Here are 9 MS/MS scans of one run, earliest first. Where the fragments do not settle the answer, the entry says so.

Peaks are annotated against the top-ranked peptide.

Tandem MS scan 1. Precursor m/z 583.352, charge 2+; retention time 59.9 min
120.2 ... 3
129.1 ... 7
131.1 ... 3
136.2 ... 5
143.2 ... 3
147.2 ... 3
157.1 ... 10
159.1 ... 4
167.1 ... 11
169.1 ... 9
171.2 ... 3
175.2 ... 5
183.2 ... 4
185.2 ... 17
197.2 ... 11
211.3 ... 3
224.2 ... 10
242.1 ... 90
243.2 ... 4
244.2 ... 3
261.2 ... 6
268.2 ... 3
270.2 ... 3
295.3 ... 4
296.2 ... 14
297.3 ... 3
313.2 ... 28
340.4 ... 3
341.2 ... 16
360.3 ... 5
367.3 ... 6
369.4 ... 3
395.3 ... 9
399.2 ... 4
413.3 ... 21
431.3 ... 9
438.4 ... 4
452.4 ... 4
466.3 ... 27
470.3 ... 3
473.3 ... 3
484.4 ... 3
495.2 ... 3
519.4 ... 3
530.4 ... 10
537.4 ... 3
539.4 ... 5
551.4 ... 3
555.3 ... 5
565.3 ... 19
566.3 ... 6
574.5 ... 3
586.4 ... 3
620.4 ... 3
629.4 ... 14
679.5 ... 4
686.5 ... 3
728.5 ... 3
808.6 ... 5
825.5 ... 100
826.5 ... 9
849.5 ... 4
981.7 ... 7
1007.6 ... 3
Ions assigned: y1-H2O 129.1, y1 147.2, a2 157.1, b2-H2O 167.1, b2 185.2, b3-H2O 224.2, b3 242.1, y2 261.2, a4 313.2, b4 341.2, y3 360.3, y4-H2O or y8²⁺ 413.3, y4 431.3, b5 438.4, b6-H2O 519.4, y5 530.4, b6 537.4, precursor-H2O²⁺ 574.5, y6 629.4, y7 728.5, y8-NH3 808.6, y8 825.5, y8+i 826.5, y10 981.7
Peptide matches:
1) [Acetyl]-AAGVPVVVAVNK [0.85]
Calculated monoisotopic mass: 1164.6867 Da | Cleavages seen: 10 of 11 | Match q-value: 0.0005

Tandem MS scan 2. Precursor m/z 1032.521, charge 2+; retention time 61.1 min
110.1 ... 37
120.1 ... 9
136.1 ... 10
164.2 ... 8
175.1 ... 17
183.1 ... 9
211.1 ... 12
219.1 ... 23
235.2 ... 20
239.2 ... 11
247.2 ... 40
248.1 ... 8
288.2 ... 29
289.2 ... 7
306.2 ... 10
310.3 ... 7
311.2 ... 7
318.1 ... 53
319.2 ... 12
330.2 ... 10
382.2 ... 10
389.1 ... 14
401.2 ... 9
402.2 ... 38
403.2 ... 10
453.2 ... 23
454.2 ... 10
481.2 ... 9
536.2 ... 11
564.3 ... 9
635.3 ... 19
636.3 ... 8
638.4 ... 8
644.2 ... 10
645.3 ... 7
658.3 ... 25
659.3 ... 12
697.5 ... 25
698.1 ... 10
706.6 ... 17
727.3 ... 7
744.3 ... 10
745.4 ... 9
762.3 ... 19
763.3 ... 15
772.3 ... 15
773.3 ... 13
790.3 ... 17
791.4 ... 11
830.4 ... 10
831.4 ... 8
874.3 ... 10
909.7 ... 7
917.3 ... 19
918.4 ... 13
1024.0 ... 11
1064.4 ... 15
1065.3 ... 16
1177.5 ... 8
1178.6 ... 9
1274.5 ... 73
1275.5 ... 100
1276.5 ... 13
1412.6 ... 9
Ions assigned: H immonium 110.1, F immonium 120.1, Y immonium 136.1, y1 175.1, a2 219.1, b2 247.2, y2 288.2, b3 318.1, y3 402.2, y3+i 403.2, a4 453.2, b4 481.2, b6-H2O 635.3, b6-H2O+i 636.3, y13²⁺ 706.6, a7 762.3, b7-H2O 772.3, b7 790.3, b7+i 791.4, y8 830.4, y17²⁺ 909.7, y9 917.3, y9+i 918.4, y10 1064.4, y11 1177.5, y12 1274.5
Peptide matches:
1) VFAYATHPIFSGNAAN[Deamidated]NLR [0.65]
2) VFAYATHPIFSGNAANN[Deamidated]LR [0.25]
3) VFAYATHPIFSGN[Deamidated]AANNLR [0.10]
Localization is not certain.

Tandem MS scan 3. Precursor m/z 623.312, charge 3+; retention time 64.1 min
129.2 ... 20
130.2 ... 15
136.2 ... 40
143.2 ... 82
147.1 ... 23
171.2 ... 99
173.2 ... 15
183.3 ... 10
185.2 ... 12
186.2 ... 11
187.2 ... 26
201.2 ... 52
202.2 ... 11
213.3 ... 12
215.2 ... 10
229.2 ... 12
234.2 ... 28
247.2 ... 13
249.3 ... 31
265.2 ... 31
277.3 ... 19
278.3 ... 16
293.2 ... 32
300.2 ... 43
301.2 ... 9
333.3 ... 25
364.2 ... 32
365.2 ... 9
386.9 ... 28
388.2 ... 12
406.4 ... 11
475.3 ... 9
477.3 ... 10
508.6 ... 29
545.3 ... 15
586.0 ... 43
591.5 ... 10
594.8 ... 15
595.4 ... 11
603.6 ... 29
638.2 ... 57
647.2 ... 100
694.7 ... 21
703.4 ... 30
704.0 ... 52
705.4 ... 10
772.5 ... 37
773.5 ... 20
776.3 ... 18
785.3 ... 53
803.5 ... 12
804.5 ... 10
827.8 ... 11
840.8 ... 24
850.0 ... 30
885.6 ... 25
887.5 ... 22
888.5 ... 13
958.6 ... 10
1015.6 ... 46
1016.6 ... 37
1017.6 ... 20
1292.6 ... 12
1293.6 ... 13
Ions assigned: y1-H2O 129.2, Y immonium 136.2, a2 143.2, y1 147.1, b2 171.2, y2 234.2, b3 300.2, y3 333.3, y7²⁺ 386.9, y10²⁺ 508.6, y5 545.3, y11²⁺ 603.6, y12²⁺ 647.2, y13²⁺ 703.4, y7 772.5, y7+i 773.5, y14²⁺ 785.3, y8 887.5, y8+i 888.5, y9 958.6, y10 1015.6, y10+i 1016.6, y12 1292.6, y12+i 1293.6
Peptide matches:
1) VAEYLSW[Trp->Kynurenin]GADARPDVSK [0.90]
Calculated monoisotopic mass: 1866.9112 Da | Cleavages seen: 13 of 16 | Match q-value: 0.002

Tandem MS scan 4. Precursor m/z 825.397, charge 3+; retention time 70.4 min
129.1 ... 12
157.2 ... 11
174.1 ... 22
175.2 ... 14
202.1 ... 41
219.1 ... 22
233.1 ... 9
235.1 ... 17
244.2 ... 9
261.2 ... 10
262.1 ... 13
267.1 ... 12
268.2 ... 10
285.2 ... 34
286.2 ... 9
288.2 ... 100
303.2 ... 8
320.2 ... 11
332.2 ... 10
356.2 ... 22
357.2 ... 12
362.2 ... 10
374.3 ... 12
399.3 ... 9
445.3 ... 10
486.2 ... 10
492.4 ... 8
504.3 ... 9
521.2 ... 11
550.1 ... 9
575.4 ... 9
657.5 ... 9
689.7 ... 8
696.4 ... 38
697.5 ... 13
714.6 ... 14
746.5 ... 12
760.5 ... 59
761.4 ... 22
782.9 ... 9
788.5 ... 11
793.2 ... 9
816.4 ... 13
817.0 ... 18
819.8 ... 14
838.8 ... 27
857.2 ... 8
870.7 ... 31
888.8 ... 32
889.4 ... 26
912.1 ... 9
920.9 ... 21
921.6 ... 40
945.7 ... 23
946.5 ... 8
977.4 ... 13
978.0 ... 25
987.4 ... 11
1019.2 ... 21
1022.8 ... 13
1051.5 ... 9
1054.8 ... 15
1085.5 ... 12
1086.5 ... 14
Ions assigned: y1-H2O 157.2, a2 174.1, b2 202.1, b3-H2O 285.2, y2 288.2, b3 303.2, b4-H2O 356.2, b4 374.3, b5-NH3 504.3, b5 521.2, y11²⁺ 689.7, y12²⁺ 746.5, y14²⁺ 870.7, y15²⁺ 920.9, y16²⁺ 977.4, y18²⁺ 1086.5
Peptide matches:
1) NSTAM[Oxidation]LTTFNEVNM[Dioxidation]KPIMDLR [0.50]
2) NSTAM[Oxidation]LTTFNEVNMKPIM[Dioxidation]DLR [0.35]
Localization is not certain.

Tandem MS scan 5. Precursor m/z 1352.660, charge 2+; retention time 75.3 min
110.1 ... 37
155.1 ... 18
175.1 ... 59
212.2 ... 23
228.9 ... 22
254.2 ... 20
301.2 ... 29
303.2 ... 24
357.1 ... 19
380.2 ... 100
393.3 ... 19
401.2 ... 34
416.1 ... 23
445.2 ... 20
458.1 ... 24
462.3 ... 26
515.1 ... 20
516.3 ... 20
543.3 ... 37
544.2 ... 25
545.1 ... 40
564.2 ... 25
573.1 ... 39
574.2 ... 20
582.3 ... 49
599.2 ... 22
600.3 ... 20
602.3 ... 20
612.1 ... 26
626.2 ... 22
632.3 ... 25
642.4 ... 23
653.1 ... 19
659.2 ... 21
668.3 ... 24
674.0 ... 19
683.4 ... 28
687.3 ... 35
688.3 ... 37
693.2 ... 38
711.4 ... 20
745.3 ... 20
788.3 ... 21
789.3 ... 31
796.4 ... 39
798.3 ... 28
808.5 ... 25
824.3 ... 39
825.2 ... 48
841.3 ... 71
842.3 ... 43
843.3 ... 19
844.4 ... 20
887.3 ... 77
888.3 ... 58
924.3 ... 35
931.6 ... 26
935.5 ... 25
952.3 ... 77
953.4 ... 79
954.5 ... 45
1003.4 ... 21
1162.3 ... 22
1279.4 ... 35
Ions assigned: H immonium 110.1, y1 175.1, y2 303.2, b3 380.2, y3 416.1, a4 515.1, b4 543.3, y4 545.1, a5 602.3, y5 or a6 659.2, b6 687.3, y6 788.3, a7 796.4, b7 824.3, y7 887.3, b8-NH3 935.5, b8 952.3, y19²⁺ or b10 1162.3
Peptide matches:
1) LEHYSGHQPIFDLYDVENEIQR isolated at M+2 [0.55]
2) LEHYSGHQPIFDLYDVEN[Deamidated]EIQR isolated at M+1 [0.35]
A deamidated peptide is hard to tell from a heavier isotope of the unmodified one.

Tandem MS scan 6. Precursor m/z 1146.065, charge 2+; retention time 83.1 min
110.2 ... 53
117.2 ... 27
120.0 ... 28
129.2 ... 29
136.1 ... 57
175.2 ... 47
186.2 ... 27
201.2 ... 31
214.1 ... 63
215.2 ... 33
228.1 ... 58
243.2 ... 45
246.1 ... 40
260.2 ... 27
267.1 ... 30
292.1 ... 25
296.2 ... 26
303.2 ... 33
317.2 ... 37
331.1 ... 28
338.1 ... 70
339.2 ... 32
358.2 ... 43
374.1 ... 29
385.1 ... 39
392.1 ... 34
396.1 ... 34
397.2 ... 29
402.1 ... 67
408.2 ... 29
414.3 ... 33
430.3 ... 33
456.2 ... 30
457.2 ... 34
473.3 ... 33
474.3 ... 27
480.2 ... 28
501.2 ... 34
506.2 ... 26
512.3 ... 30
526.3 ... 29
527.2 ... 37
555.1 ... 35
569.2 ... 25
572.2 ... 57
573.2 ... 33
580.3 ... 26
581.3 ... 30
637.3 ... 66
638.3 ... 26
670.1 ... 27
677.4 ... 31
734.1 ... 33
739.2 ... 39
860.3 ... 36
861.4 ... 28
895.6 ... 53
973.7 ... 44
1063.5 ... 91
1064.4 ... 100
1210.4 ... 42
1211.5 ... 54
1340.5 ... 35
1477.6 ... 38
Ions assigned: H immonium 110.2, F immonium 120.0, Y immonium 136.1, y1 175.2, a2 186.2, b2 214.1, a3 317.2, y2 338.1, a4 374.1, b4-NH3 385.1, b4 402.1, b5 501.2, b6 572.2, y4 580.3, y5 637.3, y5+i 638.3, y14²⁺ 860.3, y15²⁺ 895.6, y17²⁺ 973.7, y9 1063.5, y10 1210.4
Peptide matches:
1) VNMGVAIEHEFPSIEGLEYR isolated at M+1 [0.99]
Calculated monoisotopic mass: 2289.1100 Da | Cleavages seen: 11 of 19 | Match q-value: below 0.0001

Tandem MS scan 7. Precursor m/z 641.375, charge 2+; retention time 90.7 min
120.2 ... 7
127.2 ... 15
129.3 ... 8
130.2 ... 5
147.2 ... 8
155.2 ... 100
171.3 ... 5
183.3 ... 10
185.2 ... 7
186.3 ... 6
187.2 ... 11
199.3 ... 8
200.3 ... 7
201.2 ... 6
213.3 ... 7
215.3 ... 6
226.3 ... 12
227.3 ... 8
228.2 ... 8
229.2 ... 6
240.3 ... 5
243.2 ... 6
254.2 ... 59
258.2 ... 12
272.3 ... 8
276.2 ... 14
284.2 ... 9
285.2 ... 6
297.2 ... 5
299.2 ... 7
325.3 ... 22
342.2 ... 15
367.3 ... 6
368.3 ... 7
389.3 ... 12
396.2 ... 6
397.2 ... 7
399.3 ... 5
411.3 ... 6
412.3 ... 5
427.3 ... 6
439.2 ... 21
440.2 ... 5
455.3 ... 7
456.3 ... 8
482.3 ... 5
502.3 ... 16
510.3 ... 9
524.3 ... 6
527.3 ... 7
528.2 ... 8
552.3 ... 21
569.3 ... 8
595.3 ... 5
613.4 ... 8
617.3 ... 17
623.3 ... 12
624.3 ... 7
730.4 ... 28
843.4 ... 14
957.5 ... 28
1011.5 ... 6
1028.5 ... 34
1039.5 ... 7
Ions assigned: a2 127.2, y1 147.2, b2 155.2, a3 226.3, b3 254.2, y2-H2O 258.2, y2 276.2, a4 297.2, b4 325.3, y3 389.3, a5 411.3, b5 439.2, b5+i 440.2, y4 502.3, a6 524.3, b6 552.3, y5 617.3, y6 730.4, y7 843.4, y8 957.5, y9-NH3 1011.5, y9 1028.5
Peptide matches:
1) [Delta:H(2)C(2)]-AGVANLLDLIEK [0.90]
Calculated monoisotopic mass: 1280.7340 Da | Cleavages seen: 10 of 11 | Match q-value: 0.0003

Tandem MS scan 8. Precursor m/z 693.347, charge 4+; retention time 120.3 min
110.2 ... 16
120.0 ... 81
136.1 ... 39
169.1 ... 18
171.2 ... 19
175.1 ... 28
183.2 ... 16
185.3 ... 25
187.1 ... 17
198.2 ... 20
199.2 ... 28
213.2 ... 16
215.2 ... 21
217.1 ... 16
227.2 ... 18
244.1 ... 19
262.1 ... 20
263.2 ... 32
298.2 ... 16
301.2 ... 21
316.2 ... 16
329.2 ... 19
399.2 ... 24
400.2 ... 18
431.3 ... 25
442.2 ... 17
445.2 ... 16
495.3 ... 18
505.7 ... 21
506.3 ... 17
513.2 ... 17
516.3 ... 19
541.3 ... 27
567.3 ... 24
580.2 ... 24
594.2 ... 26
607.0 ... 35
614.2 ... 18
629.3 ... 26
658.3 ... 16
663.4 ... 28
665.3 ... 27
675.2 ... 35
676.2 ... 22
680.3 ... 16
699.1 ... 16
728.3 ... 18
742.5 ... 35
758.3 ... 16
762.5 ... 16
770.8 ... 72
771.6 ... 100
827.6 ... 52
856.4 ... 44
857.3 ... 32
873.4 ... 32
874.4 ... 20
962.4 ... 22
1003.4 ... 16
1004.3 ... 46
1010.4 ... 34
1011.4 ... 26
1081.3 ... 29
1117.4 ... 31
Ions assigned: F immonium 120.0, y1 175.1, y9²⁺ 505.7, y5-NH3 513.2, y10²⁺ 541.3, b5 614.2, y12²⁺ 663.4, y13²⁺ 699.1, y14²⁺ 742.5, y7 758.3, y15²⁺ 770.8, y16²⁺ 827.6, y8-NH3 856.4, y8 873.4, y8+i 874.4, b9 1004.3, y9 1010.4, y9+i 1011.4, y10 1081.3, b10 1117.4
Peptide matches:
1) ELSHFAN[Deamidated]GFLIGSALMAHDDLNAAVR [0.80]

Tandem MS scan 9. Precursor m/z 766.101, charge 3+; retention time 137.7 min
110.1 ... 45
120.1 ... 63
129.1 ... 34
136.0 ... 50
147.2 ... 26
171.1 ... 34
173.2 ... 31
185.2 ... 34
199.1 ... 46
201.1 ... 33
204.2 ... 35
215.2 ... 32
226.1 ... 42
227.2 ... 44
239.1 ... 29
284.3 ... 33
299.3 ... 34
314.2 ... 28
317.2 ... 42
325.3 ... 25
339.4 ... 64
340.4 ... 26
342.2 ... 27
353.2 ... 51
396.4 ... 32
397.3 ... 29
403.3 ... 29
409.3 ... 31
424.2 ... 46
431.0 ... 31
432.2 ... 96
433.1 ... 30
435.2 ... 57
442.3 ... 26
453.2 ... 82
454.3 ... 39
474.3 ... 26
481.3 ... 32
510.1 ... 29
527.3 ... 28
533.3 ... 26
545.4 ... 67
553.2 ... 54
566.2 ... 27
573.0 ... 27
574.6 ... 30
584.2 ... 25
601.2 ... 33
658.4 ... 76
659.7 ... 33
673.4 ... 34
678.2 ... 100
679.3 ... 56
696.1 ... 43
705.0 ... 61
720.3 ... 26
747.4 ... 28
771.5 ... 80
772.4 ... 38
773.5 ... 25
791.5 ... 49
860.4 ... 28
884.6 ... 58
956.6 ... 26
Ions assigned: no assignments
Peptide matches: unidentified

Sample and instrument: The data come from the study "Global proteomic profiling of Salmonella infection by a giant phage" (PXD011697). The analysed material came from Salmonella phage SPN3US. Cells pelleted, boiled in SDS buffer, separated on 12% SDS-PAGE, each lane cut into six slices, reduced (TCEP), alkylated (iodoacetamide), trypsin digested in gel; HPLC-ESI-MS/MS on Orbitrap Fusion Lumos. The sample: material: cells; medium: M9CA medium with glucose. enzyme=trypsin. Instrument | Orbitrap Fusion Lumos. Fragments were measured at unit resolution, so match them within 0.5 m/z.